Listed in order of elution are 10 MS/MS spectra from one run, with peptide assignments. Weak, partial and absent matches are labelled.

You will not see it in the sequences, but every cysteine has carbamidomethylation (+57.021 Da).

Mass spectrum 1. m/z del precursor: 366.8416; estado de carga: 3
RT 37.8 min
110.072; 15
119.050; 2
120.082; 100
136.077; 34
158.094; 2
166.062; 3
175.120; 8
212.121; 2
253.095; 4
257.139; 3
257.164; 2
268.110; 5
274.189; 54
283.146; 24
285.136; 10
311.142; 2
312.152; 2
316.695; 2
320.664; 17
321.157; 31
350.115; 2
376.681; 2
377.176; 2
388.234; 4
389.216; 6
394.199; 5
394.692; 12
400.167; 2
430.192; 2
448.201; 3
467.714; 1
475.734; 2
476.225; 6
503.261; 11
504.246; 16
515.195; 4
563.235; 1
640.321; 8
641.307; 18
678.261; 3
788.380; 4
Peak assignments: 110.072 Imm-H | 120.082 Imm-F | 136.077 Imm-Y | 158.094 y1-NH3+ | 175.120 y1+ | 253.095 internal-HD | 257.164 y2-NH3+ | 274.189 y2+ | 283.146 a2+ | 285.136 internal-FH | 311.142 b2+ | 312.152 y5-H2O++ | 321.157 y5++ | 389.216 y3+ | 394.692 y6++ | 400.167 internal-FHD | 448.201 internal-YFH | 467.714 y7-NH3++ | 476.225 y7++ | 504.246 y4+ | 515.195 internal-FHDN[Deamidated] | 563.235 internal-YFHD | 641.307 y5+ | 788.380 y6+
Peptide: FYFHDN[Deamidated]VR (0.99)
Intensity explained: 83%
Protein match: Ran-binding protein 6 (RANBP6, O60518)
Residues: 721-728
Measured neutral mass: 1097.503 Da
Residues whose order the peaks leave open: none

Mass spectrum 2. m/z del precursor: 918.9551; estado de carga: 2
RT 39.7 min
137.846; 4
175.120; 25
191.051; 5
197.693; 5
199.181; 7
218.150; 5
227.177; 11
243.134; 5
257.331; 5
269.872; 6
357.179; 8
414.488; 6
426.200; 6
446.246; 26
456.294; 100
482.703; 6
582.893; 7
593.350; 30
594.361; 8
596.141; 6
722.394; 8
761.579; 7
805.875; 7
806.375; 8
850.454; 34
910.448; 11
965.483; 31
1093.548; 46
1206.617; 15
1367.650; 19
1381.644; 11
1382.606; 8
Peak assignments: 175.120 y1+ | 199.181 a2+ | 227.177 b2+ | 357.179 internal-IQD | 456.294 y4+ | 593.350 y5+ | 722.394 y6+ | 805.875 y13++ | 806.375 y13++ iso1 | 850.454 y7+ | 910.448 prec-NH3++ | 965.483 y8+ | 1093.548 y9+ | 1206.617 y10+
Peptide: LLDQ[Deamidated]CIQDQEHPAIR (0.95)
Intensity explained: 70%
Protein match: Ran-binding protein 6 (RANBP6, O60518)
Residues: 184-198
Measured neutral mass: 1835.896 Da
Residues whose order the peaks leave open: D3-C5, P12-I14

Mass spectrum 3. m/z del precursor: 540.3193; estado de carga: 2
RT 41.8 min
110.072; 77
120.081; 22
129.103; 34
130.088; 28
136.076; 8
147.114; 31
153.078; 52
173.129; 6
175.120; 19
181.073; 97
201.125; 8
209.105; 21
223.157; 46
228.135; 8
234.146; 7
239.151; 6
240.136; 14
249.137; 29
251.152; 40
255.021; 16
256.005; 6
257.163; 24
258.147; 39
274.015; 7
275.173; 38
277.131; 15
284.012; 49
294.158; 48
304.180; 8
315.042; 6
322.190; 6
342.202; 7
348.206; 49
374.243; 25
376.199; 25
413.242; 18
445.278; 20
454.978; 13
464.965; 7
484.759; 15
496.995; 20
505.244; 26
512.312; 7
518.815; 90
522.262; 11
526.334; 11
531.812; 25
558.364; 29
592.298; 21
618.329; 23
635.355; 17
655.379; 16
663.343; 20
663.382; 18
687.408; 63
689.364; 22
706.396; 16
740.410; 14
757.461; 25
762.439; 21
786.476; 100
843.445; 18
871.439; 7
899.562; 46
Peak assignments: 110.072 Imm-H | 129.103 y1-H2O+ | 130.088 y1-NH3+ | 147.114 y1+ | 153.078 a1+ | 181.073 b1+ | 228.135 internal-VQ | 257.163 y2-H2O+ | 258.147 y2-NH3+ | 275.173 y2+ | 294.158 b2+ | 342.202 internal-IVE | 374.243 y3+ | 413.242 internal-VELA | 445.278 y4+ | 558.364 y5+ | 635.355 b5+ | 687.408 y6+ | 706.396 b6+ | 786.476 y7+ | 899.562 y8+
Peptide: [Carbamyl]-HIVELAVQK (0.99)
Intensity explained: 49%
Protein match: Ran-binding protein 6 (RANBP6, O60518)
Residues: 548-556
Measured neutral mass: 1078.624 Da
Residues whose order the peaks leave open: none

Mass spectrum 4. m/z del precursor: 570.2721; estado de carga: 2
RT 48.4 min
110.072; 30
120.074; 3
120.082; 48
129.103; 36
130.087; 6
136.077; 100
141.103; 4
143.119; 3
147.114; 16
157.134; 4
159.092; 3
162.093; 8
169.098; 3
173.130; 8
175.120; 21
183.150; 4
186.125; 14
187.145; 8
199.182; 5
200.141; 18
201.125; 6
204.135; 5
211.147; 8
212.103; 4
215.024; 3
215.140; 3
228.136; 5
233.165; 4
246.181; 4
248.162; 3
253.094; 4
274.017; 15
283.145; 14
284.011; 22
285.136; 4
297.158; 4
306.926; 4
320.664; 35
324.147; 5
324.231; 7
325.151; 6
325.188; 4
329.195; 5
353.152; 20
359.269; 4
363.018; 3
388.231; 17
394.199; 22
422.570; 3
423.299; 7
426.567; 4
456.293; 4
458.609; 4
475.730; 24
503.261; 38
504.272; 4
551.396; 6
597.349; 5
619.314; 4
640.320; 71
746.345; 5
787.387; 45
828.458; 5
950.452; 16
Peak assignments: 110.072 Imm-H | 120.082 Imm-F | 136.077 Imm-Y | 162.093 a1+ | 175.120 y1+ | 253.094 internal-HD | 285.136 internal-FH | 320.664 y5++ | 353.152 b2+ | 388.231 y3+ | 394.199 y6++ | 475.730 y7++ | 503.261 y4+ | 640.320 y5+ | 787.387 y6+ | 950.452 y7+
Peptide: [Acetyl]-FYFHDNVR (0.99)
Intensity explained: 61%
Protein match: Ran-binding protein 6 (RANBP6, O60518)
Residues: 721-728
Measured neutral mass: 1138.530 Da
Residues whose order the peaks leave open: N6-V7

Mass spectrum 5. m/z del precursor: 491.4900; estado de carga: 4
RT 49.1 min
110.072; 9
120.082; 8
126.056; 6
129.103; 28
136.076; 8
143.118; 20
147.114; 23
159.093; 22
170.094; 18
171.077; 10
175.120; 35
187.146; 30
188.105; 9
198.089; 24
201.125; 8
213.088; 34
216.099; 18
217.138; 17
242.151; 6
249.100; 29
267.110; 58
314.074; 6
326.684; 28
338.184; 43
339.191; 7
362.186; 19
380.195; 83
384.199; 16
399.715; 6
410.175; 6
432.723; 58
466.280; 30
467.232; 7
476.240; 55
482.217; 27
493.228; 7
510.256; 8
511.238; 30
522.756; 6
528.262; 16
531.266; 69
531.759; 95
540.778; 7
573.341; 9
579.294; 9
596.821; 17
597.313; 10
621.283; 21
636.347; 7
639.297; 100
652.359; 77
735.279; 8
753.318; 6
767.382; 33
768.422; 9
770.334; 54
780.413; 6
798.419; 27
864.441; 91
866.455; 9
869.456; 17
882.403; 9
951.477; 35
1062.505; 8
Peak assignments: 110.072 Imm-H | 136.076 Imm-Y | 159.093 Imm-W | 175.120 y1+ | 213.088 internal-PD | 249.100 b2-H2O+ | 267.110 b2+ | 326.684 y4++ | 338.184 y2+ | 362.186 b3-H2O+ | 380.195 b3+ | 384.199 y5++ | 432.723 y6++ | 466.280 y3+ | 467.232 y7-H2O++ | 476.240 y7++ | 493.228 b4-H2O+ | 511.238 b4+ | 531.759 y8-H2O++ | 621.283 b5-H2O+ | 639.297 b5+ | 652.359 y4+ | 753.318 b6-NH3+ | 767.382 y5+ | 770.334 b6+ | 864.441 y6+ | 951.477 y7+ | 1062.505 y8-H2O+
Peptide: EHIMQMLQ[Deamidated]SPDWKYR (0.85); EHIMQMLQSPDWKYR at M+1 (0.10)
Intensity explained: 68%
Protein match: Ran-binding protein 6 (RANBP6, O60518)
Residues: 369-383
Measured neutral mass: 1961.931 Da
Residues whose order the peaks leave open: E1-H2, L7-Q8

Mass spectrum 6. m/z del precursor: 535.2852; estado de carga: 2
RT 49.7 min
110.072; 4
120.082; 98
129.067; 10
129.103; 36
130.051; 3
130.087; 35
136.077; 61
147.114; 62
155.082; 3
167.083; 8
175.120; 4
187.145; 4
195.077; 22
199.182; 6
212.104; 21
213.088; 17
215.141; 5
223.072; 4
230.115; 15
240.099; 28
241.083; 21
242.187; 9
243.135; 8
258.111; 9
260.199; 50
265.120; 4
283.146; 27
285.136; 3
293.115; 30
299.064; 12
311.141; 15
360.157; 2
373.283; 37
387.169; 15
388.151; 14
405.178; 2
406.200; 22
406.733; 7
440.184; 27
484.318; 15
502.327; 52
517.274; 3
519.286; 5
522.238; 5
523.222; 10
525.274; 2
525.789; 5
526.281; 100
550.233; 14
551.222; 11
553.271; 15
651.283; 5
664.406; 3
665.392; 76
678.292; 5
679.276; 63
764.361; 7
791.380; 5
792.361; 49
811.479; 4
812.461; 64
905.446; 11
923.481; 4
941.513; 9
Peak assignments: 120.082 Imm-F | 129.103 y1-H2O+ | 130.087 y1-NH3+ | 136.077 Imm-Y | 147.114 y1+ | 215.141 internal-Q[Deamidated]L-CO | 230.115 a2+ | 240.099 b2-H2O+ | 241.083 b2-NH3+ | 242.187 y2-H2O+ | 243.135 internal-Q[Deamidated]L | 258.111 b2+ | 260.199 y2+ | 265.120 internal-YQ[Deamidated]-CO | 283.146 internal-FY-CO | 293.115 internal-YQ[Deamidated] | 311.141 internal-FY | 373.283 y3+ | 387.169 b3-H2O+ | 388.151 b3-NH3+ | 405.178 b3+ | 406.200 internal-YQ[Deamidated]L | 406.733 y6++ | 440.184 internal-EFY | 484.318 y4-H2O+ | 502.327 y4+ | 519.286 internal-YQ[Deamidated]LL | 526.281 prec-H2O++ | 550.233 b4-H2O+ | 551.222 b4-NH3+ | 553.271 internal-FYQ[Deamidated]L | 665.392 y5+ | 679.276 b5-H2O+ | 792.361 b6-H2O+ | 812.461 y6+ | 905.446 b7-H2O+
Peptide: QEFYQ[Deamidated]LLK (0.99)
Intensity explained: 85%
Protein match: Ran-binding protein 6 (RANBP6, O60518)
Residues: 17-24
Measured neutral mass: 1068.556 Da
Residues whose order the peaks leave open: Q1-E2

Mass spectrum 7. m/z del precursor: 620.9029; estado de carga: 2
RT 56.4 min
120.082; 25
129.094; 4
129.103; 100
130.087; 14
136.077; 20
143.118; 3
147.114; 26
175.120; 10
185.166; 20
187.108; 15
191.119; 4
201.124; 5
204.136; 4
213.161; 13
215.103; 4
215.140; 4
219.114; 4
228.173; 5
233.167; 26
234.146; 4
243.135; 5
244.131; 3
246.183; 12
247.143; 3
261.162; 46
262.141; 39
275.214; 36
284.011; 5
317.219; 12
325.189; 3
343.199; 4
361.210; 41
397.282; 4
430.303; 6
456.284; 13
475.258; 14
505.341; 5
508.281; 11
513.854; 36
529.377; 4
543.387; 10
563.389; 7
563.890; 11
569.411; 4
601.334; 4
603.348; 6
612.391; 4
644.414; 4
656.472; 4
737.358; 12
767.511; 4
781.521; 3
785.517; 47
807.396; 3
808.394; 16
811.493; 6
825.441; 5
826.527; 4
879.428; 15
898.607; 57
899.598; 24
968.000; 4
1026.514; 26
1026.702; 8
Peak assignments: 129.103 y1-H2O+ | 130.087 y1-NH3+ | 147.114 y1+ | 187.108 a2+ | 215.103 b2+ | 228.173 y2-H2O+ | 246.183 y2+ | 317.219 y3+ | 325.189 b3-H2O+ | 343.199 b3+ | 397.282 internal-ILAV | 430.303 y4+ | 456.284 b4+ | 505.341 y9-NH3++ | 513.854 y9++ | 543.387 y5+ | 563.389 y10++ | 612.391 prec-NH3++ | 656.472 y6+ | 767.511 y7-H2O+ | 785.517 y7+ | 811.493 b7+ | 898.607 y8+ | 1026.702 y9+
Peptide: DVKIELILAVK (0.99)
Intensity explained: 45%
Protein match: Ran-binding protein 6 (RANBP6, O60518)
Residues: 96-106
Measured neutral mass: 1239.791 Da
Residues whose order the peaks leave open: none

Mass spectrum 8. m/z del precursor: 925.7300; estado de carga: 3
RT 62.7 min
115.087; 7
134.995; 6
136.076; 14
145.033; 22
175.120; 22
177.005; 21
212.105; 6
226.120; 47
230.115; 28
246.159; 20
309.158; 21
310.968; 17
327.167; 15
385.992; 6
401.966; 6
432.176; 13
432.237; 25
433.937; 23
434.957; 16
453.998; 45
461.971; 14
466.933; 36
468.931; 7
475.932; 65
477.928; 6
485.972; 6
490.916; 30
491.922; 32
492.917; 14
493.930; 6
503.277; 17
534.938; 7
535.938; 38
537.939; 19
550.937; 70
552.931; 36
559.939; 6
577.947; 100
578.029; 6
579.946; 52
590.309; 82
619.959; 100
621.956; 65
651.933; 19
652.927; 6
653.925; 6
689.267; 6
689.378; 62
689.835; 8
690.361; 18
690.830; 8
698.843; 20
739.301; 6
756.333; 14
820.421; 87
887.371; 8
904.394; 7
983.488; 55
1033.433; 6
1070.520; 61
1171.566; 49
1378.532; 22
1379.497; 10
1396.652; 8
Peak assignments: 136.076 Imm-Y | 175.120 y1+ | 212.105 b2-H2O+ | 230.115 b2+ | 246.159 y2+ | 309.158 internal-PQT-H2O | 327.167 internal-PQT | 432.176 b4+ | 432.237 y3+ | 503.277 y4+ | 590.309 y5+ | 689.378 y6+ | 689.835 y12-H2O++ | 698.843 y12++ | 820.421 y7+ | 887.371 b8-NH3+ | 904.394 b8+ | 983.488 y8+ | 1033.433 b9+ | 1070.520 y9+ | 1171.566 y10+
Peptide: TQSDLNNMEDDDPQTSYMVSAWAR at M+1 (0.30); TQSDLN[Deamidated]NMEDDDPQTSYMVSAWAR (0.30); TQSDLNN[Deamidated]MEDDDPQTSYMVSAWAR (0.25); TQSDLNNMEDDDPQ[Deamidated]TSYMVSAWAR (0.05)
Protein match: Ran-binding protein 6 (RANBP6, O60518)
Residues: 595-618
Measured neutral mass: 2774.168 Da (M+1 peak)

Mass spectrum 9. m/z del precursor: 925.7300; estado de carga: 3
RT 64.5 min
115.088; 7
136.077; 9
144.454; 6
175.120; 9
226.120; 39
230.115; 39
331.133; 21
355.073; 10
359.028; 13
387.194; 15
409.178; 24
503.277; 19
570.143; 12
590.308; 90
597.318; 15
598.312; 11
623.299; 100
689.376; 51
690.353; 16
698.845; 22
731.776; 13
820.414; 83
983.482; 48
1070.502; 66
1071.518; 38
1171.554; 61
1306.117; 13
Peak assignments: 136.077 Imm-Y | 175.120 y1+ | 226.120 internal-PQ | 230.115 b2+ | 503.277 y4+ | 590.308 y5+ | 689.376 y6+ | 698.845 y12++ | 820.414 y7+ | 983.482 y8+ | 1070.502 y9+ | 1171.554 y10+
Peptide: TQSDLN[Deamidated]NMEDDDPQTSYMVSAWAR (0.50); TQSDLNN[Deamidated]MEDDDPQTSYMVSAWAR (0.40); something else (0.10)
Protein match: Ran-binding protein 6 (RANBP6, O60518)
Residues: 595-618
Measured neutral mass: 2774.168 Da

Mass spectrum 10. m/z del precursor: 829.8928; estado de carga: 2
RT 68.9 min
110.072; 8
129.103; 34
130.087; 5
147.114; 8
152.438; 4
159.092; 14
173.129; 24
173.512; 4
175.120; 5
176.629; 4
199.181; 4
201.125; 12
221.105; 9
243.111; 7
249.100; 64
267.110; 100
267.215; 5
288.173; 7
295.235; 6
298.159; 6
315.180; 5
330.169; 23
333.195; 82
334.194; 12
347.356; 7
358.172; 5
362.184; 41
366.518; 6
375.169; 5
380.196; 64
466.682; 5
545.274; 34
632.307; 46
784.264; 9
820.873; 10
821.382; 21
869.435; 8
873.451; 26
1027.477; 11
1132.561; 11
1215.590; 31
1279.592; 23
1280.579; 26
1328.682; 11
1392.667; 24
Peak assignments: 110.072 Imm-H | 129.103 y1-H2O+ | 130.087 y1-NH3+ | 147.114 y1+ | 159.092 Imm-W | 249.100 b2-H2O+ | 267.110 b2+ | 333.195 y2+ | 362.184 b3-H2O+ | 380.196 b3+ | 545.274 y4+ | 632.307 y5+ | 821.382 prec-NH3++ | 873.451 y7+ | 1027.477 b8+ | 1132.561 y9+ | 1215.590 y10-CH4SO+ | 1279.592 y10+ | 1328.682 y11-CH4SO+ | 1392.667 y11+
Peptide: EHIM[Oxidation]QMLQSPDWK (0.50); EHIMQM[Oxidation]LQSPDWK (0.45)
Protein match: Ran-binding protein 6 (RANBP6, O60518)
Residues: 369-381
Measured neutral mass: 1657.771 Da

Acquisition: The sample was prepared from Homo sapiens. The enzyme used for digestion was trypsin. Peptide fragmentation: HCD.